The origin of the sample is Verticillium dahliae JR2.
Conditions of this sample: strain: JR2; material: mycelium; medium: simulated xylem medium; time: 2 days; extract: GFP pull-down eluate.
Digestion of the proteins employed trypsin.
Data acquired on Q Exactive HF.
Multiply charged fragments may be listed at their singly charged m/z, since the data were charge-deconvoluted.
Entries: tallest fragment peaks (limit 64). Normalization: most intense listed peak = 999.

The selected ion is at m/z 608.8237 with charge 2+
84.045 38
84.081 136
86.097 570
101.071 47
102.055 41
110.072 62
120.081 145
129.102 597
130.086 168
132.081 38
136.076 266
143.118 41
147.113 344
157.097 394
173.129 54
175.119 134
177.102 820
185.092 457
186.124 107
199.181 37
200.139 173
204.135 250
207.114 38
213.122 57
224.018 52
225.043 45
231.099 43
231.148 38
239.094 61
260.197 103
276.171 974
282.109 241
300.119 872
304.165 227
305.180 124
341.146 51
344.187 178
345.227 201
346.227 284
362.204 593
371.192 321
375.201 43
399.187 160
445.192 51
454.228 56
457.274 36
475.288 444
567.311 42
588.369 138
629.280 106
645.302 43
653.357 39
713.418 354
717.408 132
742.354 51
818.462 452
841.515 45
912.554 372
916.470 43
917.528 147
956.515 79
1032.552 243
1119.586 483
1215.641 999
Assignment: PSDVTEIIGTGK
ID confidence: 99%
Next best: none in contention
PTMs: none | Chemical formula: C52H89N13O20 | Monoisotopic mass: 1215.6347 Da | Precursor mass error: -1.5 ppm | Explained intensity: 57% | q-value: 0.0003 | Termini: one end was not made by the enzyme
Ion assignments: 147.11 = y1 +K, 204.14 = y2 +G, 305.18 = y3 +T, 362.20 = y4 +G, 475.29 = y5 +I, 588.37 = y6 +I, 717.41 = y7 +E, 818.46 = y8 +T, 917.53 = y9 +V, 1032.55 = y10 +D, 1119.59 = y11 +S, 185.09 = b2 +PS, 300.12 = b3 +D, 399.19 = b4 +V, 629.28 = b6 +TE, 742.35 = b7 +I, 129.10 = y1-H2O, 130.09 = y1-NH3, 186.12 = y2-H2O, 344.19 = y4-H2O, 457.27 = y5-H2O, 282.11 = b3-H2O, 157.10 = a2, 371.19 = a4, 231.10 = int(TE), 445.19 = int(DVTE), 84.05 = immonium E-H2O, 84.08 = immonium K-NH3, 86.10 = immonium L/I, 102.06 = immonium E